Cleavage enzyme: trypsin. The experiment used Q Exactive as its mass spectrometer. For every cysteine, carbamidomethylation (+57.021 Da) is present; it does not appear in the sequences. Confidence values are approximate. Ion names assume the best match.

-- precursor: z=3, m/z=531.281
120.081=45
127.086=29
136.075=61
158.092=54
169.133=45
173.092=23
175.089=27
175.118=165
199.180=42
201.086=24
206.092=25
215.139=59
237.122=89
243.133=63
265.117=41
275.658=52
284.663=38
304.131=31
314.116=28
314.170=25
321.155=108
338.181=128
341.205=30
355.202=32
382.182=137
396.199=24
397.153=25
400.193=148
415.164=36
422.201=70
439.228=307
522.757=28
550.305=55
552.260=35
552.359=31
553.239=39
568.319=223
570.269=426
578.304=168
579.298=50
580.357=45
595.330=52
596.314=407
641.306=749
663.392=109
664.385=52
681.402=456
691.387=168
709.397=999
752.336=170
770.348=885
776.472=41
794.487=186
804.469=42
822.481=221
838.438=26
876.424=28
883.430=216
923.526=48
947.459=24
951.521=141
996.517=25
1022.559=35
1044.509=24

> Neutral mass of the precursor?
A neutral mass of 1590.821 Da follows from (m/z − 1.00728) × 3.

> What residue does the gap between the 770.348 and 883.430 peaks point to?
The match is leucine or isoleucine (L/I): gap 113.082, residue mass 113.084.

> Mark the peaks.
{"immonium Y": 136.075, "y1-NH3": 158.092, "int(EA-CO)": 173.092, "y1": 175.118, "int(EA)": 201.086, "int(IE-CO)": 215.139, "int(TY-CO)": 237.122, "int(IE)": 243.133, "int(TY)": 265.117, "int(AMT)": 304.131, "int(IEA)": 314.170, "y5(2+)": 321.155, "y2": 338.181, "b6(2+)": 355.202, "b3-H2O": 382.182, "b3": 400.193, "y3-NH3": 422.201, "y3": 439.228, "y4-H2O": 552.260, "y4-NH3": 553.239, "a5": 568.319, "y4": 570.269, "b5-H2O": 578.304, "b5": 596.314, "y5": 641.306, "a6": 681.402, "b6-H2O": 691.387, "b6": 709.397, "y6-H2O": 752.336, "y6": 770.348, "a7": 794.487, "b7-H2O": 804.469, "b7": 822.481, "y7": 883.430, "a8": 923.526, "b8": 951.521, "y8": 996.517, "b9": 1022.559}

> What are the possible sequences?
#1 ENRPVLIEAMTYR - 99%

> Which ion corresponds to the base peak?
m/z 709.397 is assigned as b6, that is, the first 6 residues (ENRPVL), charge 1+.

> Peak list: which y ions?
y1, y2, y3, y4, y5, y6, y7 and y8.